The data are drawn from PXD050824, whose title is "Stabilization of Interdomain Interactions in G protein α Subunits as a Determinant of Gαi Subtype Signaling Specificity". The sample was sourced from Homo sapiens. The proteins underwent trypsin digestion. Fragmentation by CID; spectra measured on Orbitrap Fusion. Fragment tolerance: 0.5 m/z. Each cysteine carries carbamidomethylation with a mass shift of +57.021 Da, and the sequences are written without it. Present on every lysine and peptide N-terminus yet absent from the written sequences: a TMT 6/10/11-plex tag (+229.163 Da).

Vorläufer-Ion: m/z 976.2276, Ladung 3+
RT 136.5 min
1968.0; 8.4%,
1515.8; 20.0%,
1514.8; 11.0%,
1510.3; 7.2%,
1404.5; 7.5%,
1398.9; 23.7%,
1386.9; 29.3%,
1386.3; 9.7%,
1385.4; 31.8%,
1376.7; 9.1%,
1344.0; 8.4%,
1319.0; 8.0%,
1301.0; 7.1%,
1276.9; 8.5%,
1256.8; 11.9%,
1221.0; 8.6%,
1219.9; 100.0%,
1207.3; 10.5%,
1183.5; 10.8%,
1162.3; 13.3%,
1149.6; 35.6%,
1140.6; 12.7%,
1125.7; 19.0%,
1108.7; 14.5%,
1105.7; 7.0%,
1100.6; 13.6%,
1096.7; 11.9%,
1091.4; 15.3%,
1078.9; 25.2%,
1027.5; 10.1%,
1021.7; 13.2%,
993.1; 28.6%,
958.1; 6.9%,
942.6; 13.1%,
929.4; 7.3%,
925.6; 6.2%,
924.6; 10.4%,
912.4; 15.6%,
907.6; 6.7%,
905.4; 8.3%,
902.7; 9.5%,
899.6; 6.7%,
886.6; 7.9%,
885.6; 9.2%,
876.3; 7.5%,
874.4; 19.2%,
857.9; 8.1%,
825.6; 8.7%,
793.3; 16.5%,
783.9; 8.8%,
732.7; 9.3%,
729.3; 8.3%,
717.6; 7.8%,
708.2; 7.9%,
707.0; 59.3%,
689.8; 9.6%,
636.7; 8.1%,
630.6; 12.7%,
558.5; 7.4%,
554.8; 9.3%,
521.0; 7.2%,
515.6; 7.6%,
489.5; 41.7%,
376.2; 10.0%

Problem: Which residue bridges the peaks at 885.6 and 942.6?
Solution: The residue matching the gap of 57.0 is glycine (G), residue mass 57.0.

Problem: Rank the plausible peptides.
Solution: GEVDVSLANVEGDLKGPALDIK
Probability: 99%

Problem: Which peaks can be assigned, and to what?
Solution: 376.2: y1, 489.5: y2, 515.6: b3, 630.6: b4, 707.0: y9²⁺, 717.6: y4, 729.3: b5, 793.3: y11²⁺, 857.9: y12²⁺, 885.6: y6, 924.6: y7-H2O, 929.4: b7, 942.6: y7, 993.1: b15²⁺, 1021.7: b16²⁺, 1096.7: b9-H2O or b18-H2O²⁺, 1105.7: b18²⁺, 1149.6: y18²⁺, 1162.3: b19²⁺, 1219.9: b20²⁺, 1514.8: b13

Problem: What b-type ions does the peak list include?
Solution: b3, b4, b5, b7, b13, b15, b16, b18, b19 and b20.

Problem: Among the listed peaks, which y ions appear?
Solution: y1, y2, y4, y6, y7, y9, y11, y12 and y18.